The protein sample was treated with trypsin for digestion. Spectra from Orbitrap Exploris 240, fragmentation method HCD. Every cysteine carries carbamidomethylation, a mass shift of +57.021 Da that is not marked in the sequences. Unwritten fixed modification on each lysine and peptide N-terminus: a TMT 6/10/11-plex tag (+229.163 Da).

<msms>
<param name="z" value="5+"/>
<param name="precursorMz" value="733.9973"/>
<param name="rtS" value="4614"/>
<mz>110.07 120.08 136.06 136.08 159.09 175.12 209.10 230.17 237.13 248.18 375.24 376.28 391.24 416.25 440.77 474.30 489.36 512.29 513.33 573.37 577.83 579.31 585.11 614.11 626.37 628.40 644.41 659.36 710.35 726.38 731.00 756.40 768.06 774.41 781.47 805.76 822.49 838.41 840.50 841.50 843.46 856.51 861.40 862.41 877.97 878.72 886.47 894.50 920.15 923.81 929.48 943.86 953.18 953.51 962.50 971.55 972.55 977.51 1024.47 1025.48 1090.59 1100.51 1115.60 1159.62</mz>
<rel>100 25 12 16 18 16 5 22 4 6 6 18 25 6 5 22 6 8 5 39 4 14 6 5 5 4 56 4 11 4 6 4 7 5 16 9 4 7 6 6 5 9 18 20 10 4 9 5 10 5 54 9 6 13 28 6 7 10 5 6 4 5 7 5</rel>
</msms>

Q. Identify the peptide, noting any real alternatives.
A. WYMQFDDDEKQKLIEEVHAVVTVR (99%)

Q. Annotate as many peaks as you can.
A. 110.07 = H immonium | 644.41 = y6 | 929.48 = b16+++ | 573.37 = y5 | 962.50 = b17+++ | 391.24 = y7++ | 120.08 = F immonium | 474.30 = y4 | 230.17 = intact tag | 159.09 = W immonium | 175.12 = y1 | 781.47 = y7 | 136.08 = Y immonium | 579.31 = b2 | 710.35 = b3 | 886.47 = b15+++ | 805.76 = b13+++ | 768.06 = b12+++ | 838.41 = b4 | 416.25 = b1 | 375.24 = y3 | 843.46 = b14+++ | 209.10 = internal HA | 894.50 = y19+++ | 1100.51 = b6 | 440.77 = y8++ | 237.13 = internal VH

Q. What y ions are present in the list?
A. y1, y3, y4, y5, y6, y7, y8 and y19.